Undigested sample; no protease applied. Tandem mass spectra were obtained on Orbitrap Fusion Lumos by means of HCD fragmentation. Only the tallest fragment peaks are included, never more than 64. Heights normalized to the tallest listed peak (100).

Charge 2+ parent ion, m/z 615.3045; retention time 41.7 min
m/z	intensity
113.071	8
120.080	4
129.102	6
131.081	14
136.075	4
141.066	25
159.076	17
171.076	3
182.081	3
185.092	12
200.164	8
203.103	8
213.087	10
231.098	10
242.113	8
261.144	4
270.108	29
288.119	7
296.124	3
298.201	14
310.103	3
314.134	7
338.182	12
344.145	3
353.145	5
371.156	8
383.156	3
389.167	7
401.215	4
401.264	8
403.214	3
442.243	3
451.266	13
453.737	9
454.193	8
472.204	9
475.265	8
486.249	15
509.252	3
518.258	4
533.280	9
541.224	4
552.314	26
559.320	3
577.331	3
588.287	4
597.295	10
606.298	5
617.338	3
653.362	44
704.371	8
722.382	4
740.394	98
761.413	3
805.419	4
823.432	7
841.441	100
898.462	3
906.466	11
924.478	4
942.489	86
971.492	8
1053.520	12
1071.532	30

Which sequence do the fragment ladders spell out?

The precursor's neutral mass is 1228.594 Da, given m/z 615.3045 and charge 2+.

y ions in order from the C-terminus, measured from water plus a proton (19.018):
y1 182.081: +163.063 = Y
y2 338.182: +156.101 = R
y3 451.266: +113.084 = L/I
y4 552.314: +101.048 = T
y5 653.362: +101.048 = T
y6 740.394: +87.032 = S
y7 841.441: +101.047 = T
y8 942.489: +101.048 = T
y9 1071.532: +129.043 = E
Last y ion to whole peptide (MH+): 158.07 = a gap (could be A + S, or G + T, in either order)

b series, N-terminal end first, starting from the mass of a proton (1.007):
b2 159.076: +158.069 = a gap (could be A + S, or G + T, in either order)
b3 288.119: +129.043 = E
b4 389.167: +101.048 = T

Partial sequence: <gap 158.069>ETTSTTLRY. L stands for leucine or isoleucine, which have the same mass.

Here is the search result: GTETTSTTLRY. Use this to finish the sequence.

158.069 Da is GT, whose residues add up to 158.069.
Its calculated mass is 1228.594 Da, and the precursor gives 1228.594.

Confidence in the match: 99%
Explained peaks: 131.081 = a2; 136.075 = imm Y; 141.066 = b2-H2O; 159.076 = b2; 182.081 = y1; 185.092 = internal-TT-H2O; 203.103 = internal-TT; 213.087 = internal-TE-H2O; 231.098 = internal-TE; 270.108 = b3-H2O; 288.119 = b3; 338.182 = y2; 371.156 = b4-H2O; 389.167 = b4; 451.266 = y3; 472.204 = b5-H2O; 552.314 = y4; 606.298 = parent-H2O 2+; 653.362 = y5; 722.382 = y6-H2O; 740.394 = y6; 823.432 = y7-H2O; 841.441 = y7; 924.478 = y8-H2O; 942.489 = y8; 1053.520 = y9-H2O; 1071.532 = y9